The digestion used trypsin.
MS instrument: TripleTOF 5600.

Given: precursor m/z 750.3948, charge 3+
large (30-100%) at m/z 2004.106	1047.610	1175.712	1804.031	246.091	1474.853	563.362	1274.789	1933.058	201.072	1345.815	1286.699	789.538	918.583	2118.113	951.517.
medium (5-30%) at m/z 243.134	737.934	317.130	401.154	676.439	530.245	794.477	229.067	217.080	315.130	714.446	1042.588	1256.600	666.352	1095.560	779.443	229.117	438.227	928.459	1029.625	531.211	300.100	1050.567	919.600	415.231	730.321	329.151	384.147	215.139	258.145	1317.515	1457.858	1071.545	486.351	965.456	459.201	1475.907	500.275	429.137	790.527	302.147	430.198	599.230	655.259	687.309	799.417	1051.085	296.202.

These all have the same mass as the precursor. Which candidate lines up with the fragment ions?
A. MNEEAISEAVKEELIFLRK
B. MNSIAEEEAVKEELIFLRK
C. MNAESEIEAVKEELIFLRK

Answer: C
Series b and y, matched ions: 13 for A, 13 for B and 17 for C.

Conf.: 90%
Peak annotations:
y4: 563.362
y5: 676.439
y6: 789.538
y7: 918.583
y8: 1047.610
y9: 1175.712
y10: 1274.789
y11: 1345.815
y12: 1474.853
y12^2: 737.934
y13^2: 794.477
y15: 1804.031
y16: 1933.058
y17: 2004.106
y18: 2118.113
b2: 246.091
b3: 317.130
y8-H2O: 1029.625
y12-NH3: 1457.858
y18-H2O^2: 1050.567
b2-NH3: 229.067
b3-NH3: 300.100
b4-NH3: 429.137
int. EI-CO: 215.139
int. ES: 217.080
int. EI: 243.134
int. KE: 258.145
int. NAE: 315.130